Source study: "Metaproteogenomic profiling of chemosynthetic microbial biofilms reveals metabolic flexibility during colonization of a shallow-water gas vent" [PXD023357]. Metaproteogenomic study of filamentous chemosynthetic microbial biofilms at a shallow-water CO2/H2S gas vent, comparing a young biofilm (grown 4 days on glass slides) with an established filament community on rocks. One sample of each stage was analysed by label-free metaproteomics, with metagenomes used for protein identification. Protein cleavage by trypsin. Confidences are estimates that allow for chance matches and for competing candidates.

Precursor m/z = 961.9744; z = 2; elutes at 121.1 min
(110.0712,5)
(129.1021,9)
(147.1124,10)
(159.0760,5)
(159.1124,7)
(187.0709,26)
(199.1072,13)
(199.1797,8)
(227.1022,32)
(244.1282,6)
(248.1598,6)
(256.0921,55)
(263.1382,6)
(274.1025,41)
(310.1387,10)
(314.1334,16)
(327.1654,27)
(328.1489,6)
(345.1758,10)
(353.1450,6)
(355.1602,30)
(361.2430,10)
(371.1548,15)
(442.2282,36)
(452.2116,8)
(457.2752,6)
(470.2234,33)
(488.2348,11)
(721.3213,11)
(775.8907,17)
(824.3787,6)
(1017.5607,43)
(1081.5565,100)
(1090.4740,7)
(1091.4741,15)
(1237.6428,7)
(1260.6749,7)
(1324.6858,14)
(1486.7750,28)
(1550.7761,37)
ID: GESVPESGVPETM[Oxidation]FVLTK [99%]
Formula: C84H135N19O30S; Mass error: -0.0 ppm; Bond coverage: 10 of 17; Residues the ladder does not order: G1-E2, G8-V9, P10-V15
Annotated peaks: 147.11 y(1), 248.16 y(2), 361.24 y(3), 1081.56 y(9), 1237.64 y(11), 1324.69 y(12), 1550.78 y(14), 775.89 y(14)++, 187.07 b(2), 274.10 b(3), 470.22 b(5), 129.10 y(1)-H2O, 1017.56 y(9)-CH4SO, 1260.67 y(12)-CH4SO, 1486.78 y(14)-CH4SO, 256.09 b(3)-H2O, 355.16 b(4)-H2O, 452.21 b(5)-H2O, 824.38 b(9)-H2O, 159.08 a(2), 442.23 a(5), 199.11 internal PE-CO, 227.10 internal PE, 244.13 internal SGV, 310.14 internal PET-H2O, 314.13 internal PES, 328.15 internal PET, 371.15 internal PESG, 721.32 internal PETM[Oxidation]FV